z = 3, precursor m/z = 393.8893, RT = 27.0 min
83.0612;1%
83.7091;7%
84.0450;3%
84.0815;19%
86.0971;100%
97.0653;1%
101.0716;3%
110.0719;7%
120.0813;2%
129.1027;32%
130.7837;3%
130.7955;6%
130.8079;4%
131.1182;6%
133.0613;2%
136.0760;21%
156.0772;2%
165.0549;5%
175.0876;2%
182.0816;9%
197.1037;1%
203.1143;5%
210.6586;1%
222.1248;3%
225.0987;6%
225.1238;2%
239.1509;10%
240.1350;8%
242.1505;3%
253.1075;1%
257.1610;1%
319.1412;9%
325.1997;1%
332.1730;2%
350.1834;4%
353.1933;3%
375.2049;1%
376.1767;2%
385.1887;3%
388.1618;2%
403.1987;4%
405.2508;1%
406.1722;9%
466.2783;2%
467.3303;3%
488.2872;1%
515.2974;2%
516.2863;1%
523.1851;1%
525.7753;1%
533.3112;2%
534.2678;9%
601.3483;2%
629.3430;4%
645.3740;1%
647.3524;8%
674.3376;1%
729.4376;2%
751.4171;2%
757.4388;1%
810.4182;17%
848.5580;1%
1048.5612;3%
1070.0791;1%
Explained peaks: 182.0816: y1 +Y, 319.1412: y2 +H, 406.1722: y3 +S, 534.2678: y4 +K, 647.3524: y5 +I, 810.4182: y6 +Y, 242.1505: b2 +IQ, 533.3112: b4 +KY, 388.1618: y3-H2O, 629.3430: y5-H2O, 1048.5612: y8-H2O, 225.1238: b2-NH3, 515.2974: b4-H2O, 516.2863: b4-NH3, 197.1037: int SH-CO, 225.0987: int SH, 257.1610: int QK, 353.1933: int KSH, 405.2508: int KYI, 466.2783: int IKSH, 84.0450: imm(Q-NH3), 84.0815: imm(K-NH3), 86.0971: imm(L/I), 101.0716: imm(Q), 110.0719: imm(H), 136.0760: imm(Y)
Interpretation: IQKYIKSHY
Est. probability: 99%
Alternatives: nothing close
Modifications: none; Cleavages seen: 7 of 8; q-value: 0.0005; Protein match: Histone H1.0 (H1-0, P07305); Residues: 50-58; Organism: Homo sapiens; Residues whose order the peaks leave open: I1-Q2

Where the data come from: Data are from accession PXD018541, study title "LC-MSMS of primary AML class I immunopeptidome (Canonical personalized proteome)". The sample was sourced from Homo sapiens. Conditions of this sample: material: leukemic blasts; clinical group: acute myeloid leukemia; extract: MHC class I peptides. Take into account that no protease digestion was applied to these peptides. Acquired on Q Exactive HF.